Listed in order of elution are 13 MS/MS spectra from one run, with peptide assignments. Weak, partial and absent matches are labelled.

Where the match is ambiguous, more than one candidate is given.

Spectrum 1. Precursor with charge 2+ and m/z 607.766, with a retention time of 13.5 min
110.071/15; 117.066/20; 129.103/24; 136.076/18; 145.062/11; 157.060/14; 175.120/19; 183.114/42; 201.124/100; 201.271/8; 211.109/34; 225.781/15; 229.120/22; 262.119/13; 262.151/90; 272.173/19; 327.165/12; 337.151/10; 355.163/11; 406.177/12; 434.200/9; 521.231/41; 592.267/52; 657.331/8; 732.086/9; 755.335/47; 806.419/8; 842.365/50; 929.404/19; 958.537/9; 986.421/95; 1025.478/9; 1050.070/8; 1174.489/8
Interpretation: EVGSSYASGDSR - confident
Identified fragments:
a2: 201.124
y10: 986.421
y2: 262.151
y6: 592.267
y8: 842.365
y7: 755.335
y5: 521.231
b2-H2O: 211.109
b2: 229.120
internal GS-CO: 117.066
y1: 175.120
y9: 929.404
Imm-Y: 136.076
internal GS: 145.062
b4-H2O: 355.163
y4: 434.200

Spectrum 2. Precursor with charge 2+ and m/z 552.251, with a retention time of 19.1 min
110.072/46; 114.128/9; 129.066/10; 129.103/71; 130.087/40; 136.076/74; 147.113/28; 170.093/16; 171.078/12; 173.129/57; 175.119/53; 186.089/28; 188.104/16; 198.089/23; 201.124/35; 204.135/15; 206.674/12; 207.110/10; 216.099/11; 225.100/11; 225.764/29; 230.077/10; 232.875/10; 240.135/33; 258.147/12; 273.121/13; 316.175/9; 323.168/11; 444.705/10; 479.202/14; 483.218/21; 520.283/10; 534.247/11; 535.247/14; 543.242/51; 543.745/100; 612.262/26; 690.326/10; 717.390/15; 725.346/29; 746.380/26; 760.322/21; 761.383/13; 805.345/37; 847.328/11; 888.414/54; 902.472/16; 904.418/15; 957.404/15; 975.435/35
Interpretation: QSYLEEQGK and a sodium ion in place of a proton (+21.982 Da), position not fixed by the fragments - fairly confident
Identified fragments:
precursor-NH3²⁺: 543.745
Imm-Y: 136.076
y1-H2O: 129.103
y7: 888.414
precursor-H2O²⁺: 543.242
y1-NH3: 130.087
y8: 975.435
y6: 725.346
y1: 147.113
internal QG: 186.089
y5: 612.262
b2-H2O: 198.089
y4: 483.218
a2: 188.104
b8: 957.404
y2: 204.135
b2: 216.099
y7²⁺: 444.705

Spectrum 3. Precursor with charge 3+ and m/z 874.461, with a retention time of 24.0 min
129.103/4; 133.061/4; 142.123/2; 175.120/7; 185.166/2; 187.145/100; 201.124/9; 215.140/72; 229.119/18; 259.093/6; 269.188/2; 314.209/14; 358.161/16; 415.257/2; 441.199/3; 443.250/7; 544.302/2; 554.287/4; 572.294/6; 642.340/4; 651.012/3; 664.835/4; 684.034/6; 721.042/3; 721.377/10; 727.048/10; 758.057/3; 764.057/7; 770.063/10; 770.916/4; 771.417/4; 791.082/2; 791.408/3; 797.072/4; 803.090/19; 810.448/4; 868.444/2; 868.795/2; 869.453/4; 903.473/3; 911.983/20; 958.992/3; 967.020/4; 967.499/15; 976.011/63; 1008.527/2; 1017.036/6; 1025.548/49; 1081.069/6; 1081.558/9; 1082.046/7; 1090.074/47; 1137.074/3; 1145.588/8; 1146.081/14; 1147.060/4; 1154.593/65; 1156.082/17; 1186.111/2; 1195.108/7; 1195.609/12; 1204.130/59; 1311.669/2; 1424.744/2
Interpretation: TIVEEVQD[Dehydrated]GKVISSREQVHQTTR - fairly confident
Identified fragments:
a2: 187.145
b2: 215.140
y9: 1154.593
y17²⁺: 976.011
y21²⁺: 1204.130
y18²⁺: 1025.548
y19²⁺: 1090.074
y16²⁺: 911.983
y21³⁺: 803.090
internal VE: 229.119
internal VEE: 358.161
y17-NH3²⁺: 967.499
y20-NH3²⁺: 1146.081
b3: 314.209
y21-NH3²⁺: 1195.609
y12²⁺: 721.377
y20³⁺: 770.063
b10: 1081.558
internal IS: 201.124
y20-H2O²⁺: 1145.588
b4: 443.250
y1: 175.120
y21-H2O²⁺: 1195.108
y18-NH3²⁺: 1017.036
b5: 572.294
y19-H2O²⁺: 1081.069
internal EE: 259.093
y11²⁺: 664.835
y13²⁺+i: 771.417
y7: 869.453
y5: 642.340
y13²⁺: 770.916
b5-H2O: 554.287
y16-NH3²⁺: 903.473
precursor-NH3³⁺: 868.795
a5: 544.302
y12-NH3: 1424.744
a4: 415.257

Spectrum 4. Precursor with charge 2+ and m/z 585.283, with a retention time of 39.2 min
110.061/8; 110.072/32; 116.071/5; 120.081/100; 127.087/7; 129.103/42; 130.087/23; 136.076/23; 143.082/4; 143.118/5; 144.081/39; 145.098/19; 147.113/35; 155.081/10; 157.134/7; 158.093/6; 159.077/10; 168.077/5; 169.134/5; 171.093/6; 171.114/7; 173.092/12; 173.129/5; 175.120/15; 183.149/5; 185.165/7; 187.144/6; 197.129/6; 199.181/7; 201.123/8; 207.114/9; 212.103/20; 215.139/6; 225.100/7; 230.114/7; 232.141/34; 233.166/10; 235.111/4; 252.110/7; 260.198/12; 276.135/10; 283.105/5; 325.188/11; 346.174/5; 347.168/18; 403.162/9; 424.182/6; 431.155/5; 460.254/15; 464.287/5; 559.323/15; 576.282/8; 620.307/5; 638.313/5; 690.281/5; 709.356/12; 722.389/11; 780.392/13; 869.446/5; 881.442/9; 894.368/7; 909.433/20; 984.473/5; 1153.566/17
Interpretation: QGDFYVIN[Deamidated]GR - confident
Identified fragments:
Imm-F: 120.081
y2: 232.141
Imm-Y: 136.076
y3: 347.168
y1: 175.120
y4: 460.254
y5: 559.323
y6: 722.389
precursor-H2O²⁺: 576.282
a2: 158.093
y7: 869.446
b2-H2O: 168.077
b3-H2O: 283.105
b4-NH3: 431.155
y8: 984.473

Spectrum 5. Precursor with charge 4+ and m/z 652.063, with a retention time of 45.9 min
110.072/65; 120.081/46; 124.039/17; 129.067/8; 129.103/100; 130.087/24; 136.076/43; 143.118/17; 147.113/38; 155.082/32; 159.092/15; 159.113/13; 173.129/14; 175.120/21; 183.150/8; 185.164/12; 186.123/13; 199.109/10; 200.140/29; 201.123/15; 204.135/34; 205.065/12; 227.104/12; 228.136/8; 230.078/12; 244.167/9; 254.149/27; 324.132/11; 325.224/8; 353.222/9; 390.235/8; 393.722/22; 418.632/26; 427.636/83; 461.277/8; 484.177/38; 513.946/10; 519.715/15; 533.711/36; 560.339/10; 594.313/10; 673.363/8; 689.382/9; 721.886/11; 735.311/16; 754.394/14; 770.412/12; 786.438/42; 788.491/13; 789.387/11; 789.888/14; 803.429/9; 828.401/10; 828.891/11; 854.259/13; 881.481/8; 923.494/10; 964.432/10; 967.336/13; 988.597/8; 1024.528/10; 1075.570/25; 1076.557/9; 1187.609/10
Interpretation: EGHVDYDLVPGVVYTHPEVASVGK + a calcium ion in place of two protons (+37.947 Da) (site open) - fairly confident
Identified fragments:
y1-H2O: 129.103
b7²⁺: 427.636
Imm-H: 110.072
Imm-Y: 136.076
y8: 786.438
y1: 147.113
b8²⁺: 484.177
b9²⁺: 533.711
y2: 204.135
internal PG: 155.082
internal VPG: 254.149
b7-H2O²⁺: 418.632
y1-NH3: 130.087
y8²⁺: 393.722
b8: 967.336
y2-H2O: 186.123
b7: 854.259
y15²⁺: 770.412
internal PE: 227.104
y14²⁺: 721.886
b3: 324.132
y9: 923.494
internal PE-CO: 199.109
y11: 1187.609
y6: 560.339
y11²⁺: 594.313
y15³⁺: 513.946
internal VPGV: 353.222
y7: 689.382
y5: 461.277
y4: 390.235

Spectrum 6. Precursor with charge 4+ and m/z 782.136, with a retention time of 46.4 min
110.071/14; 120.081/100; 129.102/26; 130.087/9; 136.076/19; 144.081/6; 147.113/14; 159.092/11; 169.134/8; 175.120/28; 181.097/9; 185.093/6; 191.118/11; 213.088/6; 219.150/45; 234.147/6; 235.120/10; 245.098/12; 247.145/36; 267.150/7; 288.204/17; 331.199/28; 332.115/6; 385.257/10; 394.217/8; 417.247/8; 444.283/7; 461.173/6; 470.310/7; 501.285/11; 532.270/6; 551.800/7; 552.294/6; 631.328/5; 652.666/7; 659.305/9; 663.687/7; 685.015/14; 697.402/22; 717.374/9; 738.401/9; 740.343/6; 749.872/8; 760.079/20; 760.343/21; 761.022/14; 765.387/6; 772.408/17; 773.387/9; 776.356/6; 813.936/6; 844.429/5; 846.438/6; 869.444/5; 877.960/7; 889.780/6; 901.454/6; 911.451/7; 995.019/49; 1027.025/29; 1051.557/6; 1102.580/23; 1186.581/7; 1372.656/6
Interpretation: VFFAN[Deamidated]DTYLPHQM[Oxidation]PAALKPYRDDELR with an M+1 precursor - leaning; else VFFANDTYLPHQM[Oxidation]PAALKPYRDDELR with an M+2 precursor - doubtful
Identified fragments (first sequence):
Imm-F: 120.081
y17-CH4SO²⁺: 995.019
a2: 219.150
b2: 247.145
y17²⁺: 1027.025
y1: 175.120
Imm-Y: 136.076
y2: 288.204
y17³⁺: 685.015
Imm-H: 110.071
internal M[Oxidation]P: 245.098
internal PH: 235.120
y3: 417.247
b3: 394.217
y16³⁺: 652.666
y15-NH3²⁺: 901.454
y4: 532.270

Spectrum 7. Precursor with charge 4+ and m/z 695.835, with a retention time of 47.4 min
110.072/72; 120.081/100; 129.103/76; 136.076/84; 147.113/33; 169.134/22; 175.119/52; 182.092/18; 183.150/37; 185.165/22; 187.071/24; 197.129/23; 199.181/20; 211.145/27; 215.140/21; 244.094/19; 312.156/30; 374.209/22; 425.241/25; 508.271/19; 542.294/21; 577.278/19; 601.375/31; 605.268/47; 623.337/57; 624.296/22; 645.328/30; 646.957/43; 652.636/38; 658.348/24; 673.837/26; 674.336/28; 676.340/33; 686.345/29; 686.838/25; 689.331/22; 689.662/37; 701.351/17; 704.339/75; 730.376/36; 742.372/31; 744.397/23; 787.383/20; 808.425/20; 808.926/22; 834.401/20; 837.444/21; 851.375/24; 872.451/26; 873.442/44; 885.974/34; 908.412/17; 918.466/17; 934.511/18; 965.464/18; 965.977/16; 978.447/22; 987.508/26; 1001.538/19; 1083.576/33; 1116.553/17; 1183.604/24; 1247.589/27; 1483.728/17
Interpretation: ERDGFVM[Oxidation]GEGAGVLVMESLEHAM[Oxidation]KR - leaning
Identified fragments:
Imm-F: 120.081
b6: 704.339
Imm-H: 110.072
y1: 175.119
b5: 605.268
y12²⁺: 730.376
a6: 676.340
y11²⁺+i: 674.336
y10: 1247.589
y11²⁺: 673.837
y16²⁺: 872.451
y8: 987.508
y5: 658.348
b7: 851.375
y14²⁺+i: 808.926
y10²⁺: 624.296
y14²⁺: 808.425
y6: 787.383
a5: 577.278
internal GEG: 244.094
y9: 1116.553

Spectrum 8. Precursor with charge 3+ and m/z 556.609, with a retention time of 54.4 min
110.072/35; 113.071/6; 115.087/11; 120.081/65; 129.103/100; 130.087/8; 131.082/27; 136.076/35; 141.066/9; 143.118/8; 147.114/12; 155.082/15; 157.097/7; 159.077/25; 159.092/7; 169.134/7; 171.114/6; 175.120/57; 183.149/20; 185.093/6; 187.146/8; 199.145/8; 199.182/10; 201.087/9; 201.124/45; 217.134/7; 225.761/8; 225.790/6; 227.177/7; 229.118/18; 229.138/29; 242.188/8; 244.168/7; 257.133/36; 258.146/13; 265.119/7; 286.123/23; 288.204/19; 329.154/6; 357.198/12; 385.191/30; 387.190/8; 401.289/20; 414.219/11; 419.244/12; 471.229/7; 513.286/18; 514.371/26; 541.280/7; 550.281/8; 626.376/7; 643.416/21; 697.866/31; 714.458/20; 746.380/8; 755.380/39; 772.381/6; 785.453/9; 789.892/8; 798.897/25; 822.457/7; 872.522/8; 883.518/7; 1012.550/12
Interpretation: ASDSANLDSAAELLIR plus a sodium ion in place of a proton (+21.982 Da), site not determined - leaning; else ASDSANLDSAAELLLR with a sodium ion in place of a proton (+21.982 Da) (unlocalised) - doubtful
Identified fragments (first sequence):
y1: 175.120
y14²⁺: 755.380
y13²⁺: 697.866
a2: 131.082
y4: 514.371
b2: 159.077
y15²⁺: 798.897
y5: 643.416
y3: 401.289
y6: 714.458
y2: 288.204
b2-H2O: 141.066
y14-H2O²⁺: 746.380
y8: 872.522
y15-H2O²⁺: 789.892

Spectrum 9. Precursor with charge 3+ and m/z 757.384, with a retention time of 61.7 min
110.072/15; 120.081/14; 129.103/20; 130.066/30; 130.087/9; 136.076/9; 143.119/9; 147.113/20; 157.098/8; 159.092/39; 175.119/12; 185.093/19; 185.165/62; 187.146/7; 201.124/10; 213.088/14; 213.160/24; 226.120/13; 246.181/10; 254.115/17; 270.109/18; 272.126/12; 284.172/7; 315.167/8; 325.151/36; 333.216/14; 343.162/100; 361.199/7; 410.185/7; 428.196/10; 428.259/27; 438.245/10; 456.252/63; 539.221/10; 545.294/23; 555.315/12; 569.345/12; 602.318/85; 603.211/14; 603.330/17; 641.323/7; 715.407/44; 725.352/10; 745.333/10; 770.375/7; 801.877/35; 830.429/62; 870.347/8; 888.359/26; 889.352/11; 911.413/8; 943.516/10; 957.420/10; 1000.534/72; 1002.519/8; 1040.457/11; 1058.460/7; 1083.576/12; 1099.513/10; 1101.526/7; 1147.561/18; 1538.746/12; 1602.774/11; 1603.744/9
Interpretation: IVPATAIPDGWM[Oxidation]GLDVGPDSIK with an M+2 precursor - fairly confident
Identified fragments:
y10: 1000.534
a2: 185.165
y8: 830.429
y7: 715.407
Imm-W: 159.092
y15²⁺: 801.877
b2: 213.160
y1: 147.113
y1-H2O: 129.103
internal PDG: 270.109
y11: 1147.561
y11-CH4SO: 1083.576
y15-CH4SO: 1538.746
internal DVG: 272.126
y15: 1602.774
y9: 943.516
y1-NH3: 130.087

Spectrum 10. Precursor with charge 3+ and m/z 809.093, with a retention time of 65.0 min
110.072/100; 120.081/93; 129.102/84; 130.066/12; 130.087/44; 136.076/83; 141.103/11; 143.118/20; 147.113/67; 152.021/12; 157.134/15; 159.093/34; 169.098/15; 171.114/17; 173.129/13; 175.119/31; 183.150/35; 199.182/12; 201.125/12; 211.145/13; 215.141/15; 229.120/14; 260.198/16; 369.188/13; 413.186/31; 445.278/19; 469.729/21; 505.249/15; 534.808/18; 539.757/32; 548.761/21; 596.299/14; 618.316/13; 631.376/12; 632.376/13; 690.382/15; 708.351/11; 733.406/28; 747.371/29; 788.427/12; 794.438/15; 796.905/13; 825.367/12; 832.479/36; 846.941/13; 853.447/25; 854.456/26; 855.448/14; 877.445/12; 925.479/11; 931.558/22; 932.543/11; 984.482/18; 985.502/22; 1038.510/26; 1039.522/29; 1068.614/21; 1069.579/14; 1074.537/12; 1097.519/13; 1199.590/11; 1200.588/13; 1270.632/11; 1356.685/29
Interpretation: RPDGFHDLASLFHVVSLGDTIK with an M+1 precursor - confident
Identified fragments:
Imm-H: 110.072
Imm-F: 120.081
y1-H2O: 129.102
y1: 147.113
y1-NH3: 130.087
y8: 832.479
b10-H2O²⁺: 539.757
b7²⁺: 413.186
b13²⁺: 747.371
b12: 1356.685
y7: 733.406
y9: 931.558
b10²⁺: 548.761
y10: 1068.614
b8²⁺: 469.729
internal LG-CO: 143.118
y10²⁺: 534.808
internal LG: 171.114
y2: 260.198
b9²⁺: 505.249
internal TI: 215.141
internal DL: 229.120
b11-H2O²⁺: 596.299
b3: 369.188
b14²⁺: 796.905
internal SL-CO: 173.129
internal SL: 201.125
b7: 825.367
b20-NH3²⁺: 1074.537

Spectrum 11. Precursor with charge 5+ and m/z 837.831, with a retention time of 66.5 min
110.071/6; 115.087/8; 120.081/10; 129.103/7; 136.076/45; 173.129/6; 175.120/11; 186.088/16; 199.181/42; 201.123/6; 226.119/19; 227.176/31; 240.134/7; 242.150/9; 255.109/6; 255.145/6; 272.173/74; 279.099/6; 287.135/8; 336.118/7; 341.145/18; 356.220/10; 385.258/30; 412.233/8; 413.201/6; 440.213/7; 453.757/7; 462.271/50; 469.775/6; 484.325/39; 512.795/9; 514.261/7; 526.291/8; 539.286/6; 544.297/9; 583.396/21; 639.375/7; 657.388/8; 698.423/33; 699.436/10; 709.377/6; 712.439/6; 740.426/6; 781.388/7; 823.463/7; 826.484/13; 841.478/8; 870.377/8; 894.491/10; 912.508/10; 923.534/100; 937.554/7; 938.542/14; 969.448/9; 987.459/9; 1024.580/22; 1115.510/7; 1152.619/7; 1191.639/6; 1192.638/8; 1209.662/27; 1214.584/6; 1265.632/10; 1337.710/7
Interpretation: LLESTLTTAYDGLVAEAQHSYTVQGSPQGQTPQDIVIPR with an M+1 precursor - leaning; else LLESTLTTAYDGLVAEAQHSYTVQGSPQGQTPQ[Deamidated]DIVIPR - doubtful
Identified fragments (first sequence):
y2: 272.173
Imm-Y: 136.076
a2: 199.181
y4: 484.325
b2: 227.176
y3: 385.258
internal PQ: 226.119
internal PQD: 341.145
internal QG: 186.088
y1: 175.120
b3: 356.220
b12: 1265.632
b9-H2O: 912.508
b5: 544.297
internal GQT: 287.135
b5-H2O: 526.291
b6: 657.388
b8-H2O: 841.478
y7-NH3²⁺: 412.233
y7-NH3: 823.463
y8: 937.554
internal YDG: 336.118
b6-H2O: 639.375
y6: 712.439
internal TV: 201.123
Imm-H: 110.071
b7-H2O: 740.426
internal TV-CO: 173.129
y2-NH3: 255.145
internal YD: 279.099

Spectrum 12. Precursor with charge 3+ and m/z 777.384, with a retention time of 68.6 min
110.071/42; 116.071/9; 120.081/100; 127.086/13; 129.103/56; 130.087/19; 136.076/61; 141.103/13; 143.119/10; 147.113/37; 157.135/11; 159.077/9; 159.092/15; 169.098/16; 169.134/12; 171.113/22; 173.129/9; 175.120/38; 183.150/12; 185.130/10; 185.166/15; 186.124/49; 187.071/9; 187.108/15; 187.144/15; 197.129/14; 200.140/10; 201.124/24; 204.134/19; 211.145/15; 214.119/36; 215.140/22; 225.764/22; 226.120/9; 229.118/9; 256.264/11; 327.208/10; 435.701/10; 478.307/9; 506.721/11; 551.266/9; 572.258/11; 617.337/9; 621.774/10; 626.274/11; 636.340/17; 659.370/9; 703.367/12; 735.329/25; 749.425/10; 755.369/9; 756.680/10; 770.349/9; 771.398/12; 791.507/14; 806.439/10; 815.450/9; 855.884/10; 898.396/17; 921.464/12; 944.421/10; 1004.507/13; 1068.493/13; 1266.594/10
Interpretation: NVLDLTDFGATIM[Oxidation]DGIGDFLGK with an M+2 precursor - fairly confident
Identified fragments:
Imm-F: 120.081
y1-H2O: 129.103
a2: 186.124
y1: 147.113
b2: 214.119
y1-NH3: 130.087
y2: 204.134
y6: 636.340
y2-NH3: 187.108
y10: 1068.493
y10-CH4SO: 1004.507
y9: 921.464
b7: 771.398
b3: 327.208
y7: 749.425
y8: 806.439

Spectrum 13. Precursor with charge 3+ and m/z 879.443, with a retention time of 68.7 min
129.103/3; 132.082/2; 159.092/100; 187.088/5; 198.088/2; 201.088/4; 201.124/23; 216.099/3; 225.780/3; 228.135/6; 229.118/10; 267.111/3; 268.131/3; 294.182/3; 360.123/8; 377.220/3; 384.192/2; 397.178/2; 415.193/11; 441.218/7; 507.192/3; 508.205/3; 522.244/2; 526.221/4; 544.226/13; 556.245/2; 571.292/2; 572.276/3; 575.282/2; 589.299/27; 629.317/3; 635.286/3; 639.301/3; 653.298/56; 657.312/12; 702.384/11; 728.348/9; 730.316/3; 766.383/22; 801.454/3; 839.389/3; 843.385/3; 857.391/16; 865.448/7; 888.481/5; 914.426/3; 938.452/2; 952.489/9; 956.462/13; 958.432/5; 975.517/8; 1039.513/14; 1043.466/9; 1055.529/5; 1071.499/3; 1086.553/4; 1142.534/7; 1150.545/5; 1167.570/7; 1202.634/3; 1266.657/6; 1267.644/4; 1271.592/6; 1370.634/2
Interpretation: unassigned

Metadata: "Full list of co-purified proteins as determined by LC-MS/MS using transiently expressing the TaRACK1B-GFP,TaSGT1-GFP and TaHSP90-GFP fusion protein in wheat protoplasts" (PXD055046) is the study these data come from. The biological source of the sample is Triticum aestivum. Sample details: material: protoplasts; genotype: transient expression of TaSGT1-GFP; treatment: bait TaSGT1-GFP; time: 16 h after transfection; extract: immunoprecipitation eluate. Protein cleavage by trypsin. Peptides were fragmented with HCD.